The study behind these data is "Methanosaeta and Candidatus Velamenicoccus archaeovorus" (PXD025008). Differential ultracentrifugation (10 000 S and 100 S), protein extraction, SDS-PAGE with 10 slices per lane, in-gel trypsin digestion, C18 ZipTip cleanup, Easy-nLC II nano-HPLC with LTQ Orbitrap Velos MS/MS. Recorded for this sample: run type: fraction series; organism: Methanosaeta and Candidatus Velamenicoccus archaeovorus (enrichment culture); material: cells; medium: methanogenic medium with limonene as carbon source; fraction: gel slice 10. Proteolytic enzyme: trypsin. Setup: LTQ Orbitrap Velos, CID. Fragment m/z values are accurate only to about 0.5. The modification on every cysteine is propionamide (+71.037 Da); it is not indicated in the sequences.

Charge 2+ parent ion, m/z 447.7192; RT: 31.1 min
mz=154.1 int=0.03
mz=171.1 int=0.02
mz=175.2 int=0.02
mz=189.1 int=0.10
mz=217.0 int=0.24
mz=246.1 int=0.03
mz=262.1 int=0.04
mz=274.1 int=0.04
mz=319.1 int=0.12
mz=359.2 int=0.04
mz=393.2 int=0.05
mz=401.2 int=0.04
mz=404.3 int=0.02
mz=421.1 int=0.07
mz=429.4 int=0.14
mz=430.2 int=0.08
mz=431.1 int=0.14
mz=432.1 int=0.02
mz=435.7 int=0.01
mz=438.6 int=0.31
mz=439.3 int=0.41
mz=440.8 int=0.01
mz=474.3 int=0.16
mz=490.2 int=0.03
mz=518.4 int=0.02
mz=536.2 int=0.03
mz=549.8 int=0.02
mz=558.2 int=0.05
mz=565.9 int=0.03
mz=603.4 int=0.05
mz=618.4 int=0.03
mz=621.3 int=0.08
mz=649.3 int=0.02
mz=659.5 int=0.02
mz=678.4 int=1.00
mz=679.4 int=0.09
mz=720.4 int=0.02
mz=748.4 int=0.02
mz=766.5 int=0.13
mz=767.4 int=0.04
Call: SEGFDIAR
Chance of being right: 0.99
Precursor mass error: -0.5 ppm
Intensity explained: 60%
Bonds covered: 6 of 7
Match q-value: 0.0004
Order not shown by the fragments: S1-E2
Fragment annotation:
y1	175.2
a2	189.1
b2	217.0
b3	274.1
y3	359.2
a4	393.2
b4	421.1
p-H2O^2	438.6
y4	474.3
b5	536.2
y5-H2O	603.4
y5	621.3
b6	649.3
y6	678.4
y6+i	679.4